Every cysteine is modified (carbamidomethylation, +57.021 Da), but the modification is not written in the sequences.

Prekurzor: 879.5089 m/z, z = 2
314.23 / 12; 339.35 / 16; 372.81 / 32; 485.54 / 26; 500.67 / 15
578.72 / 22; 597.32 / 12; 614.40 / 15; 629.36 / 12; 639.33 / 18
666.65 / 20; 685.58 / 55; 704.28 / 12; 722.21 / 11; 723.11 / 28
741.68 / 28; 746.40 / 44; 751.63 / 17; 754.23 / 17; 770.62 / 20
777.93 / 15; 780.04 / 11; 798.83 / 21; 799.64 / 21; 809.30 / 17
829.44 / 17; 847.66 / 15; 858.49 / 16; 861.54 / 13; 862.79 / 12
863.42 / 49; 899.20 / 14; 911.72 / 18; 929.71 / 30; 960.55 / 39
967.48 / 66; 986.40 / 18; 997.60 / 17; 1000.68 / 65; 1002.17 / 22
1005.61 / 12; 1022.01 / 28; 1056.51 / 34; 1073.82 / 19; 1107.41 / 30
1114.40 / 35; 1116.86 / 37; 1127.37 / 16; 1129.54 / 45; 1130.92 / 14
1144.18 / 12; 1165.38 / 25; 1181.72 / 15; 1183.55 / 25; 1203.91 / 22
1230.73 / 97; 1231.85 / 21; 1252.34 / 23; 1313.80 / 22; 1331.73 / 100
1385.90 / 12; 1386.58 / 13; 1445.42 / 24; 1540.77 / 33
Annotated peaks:
m/z 485.54: y4
m/z 614.40: y5
m/z 685.58: y6
m/z 929.71: y8
m/z 1000.68: y9
m/z 1129.54: y10
m/z 1230.73: y11
m/z 1331.73: y12
m/z 666.65: y12^2
m/z 723.11: y13^2
m/z 314.23: b3
m/z 629.36: b6
m/z 829.44: b8
m/z 960.55: b9
m/z 1073.82: b10
m/z 1313.80: y12-18
m/z 1231.85: y11 M+1
Best hit: SLLITTEAMIAELPKK 99%
Mass error: +1.4 ppm; Observed mass: 1757.003 Da; Residues the ladder does not order: S1-L3, L13-K16

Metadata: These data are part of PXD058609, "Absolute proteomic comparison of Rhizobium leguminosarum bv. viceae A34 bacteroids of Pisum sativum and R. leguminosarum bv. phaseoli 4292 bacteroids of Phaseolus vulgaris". Sample details: material: root nodule bacteroids. Peptides were generated by digestion with trypsin. Precursors were fragmented using CID; instrument: LTQ Orbitrap. Fragment m/z values are accurate only to about 0.5.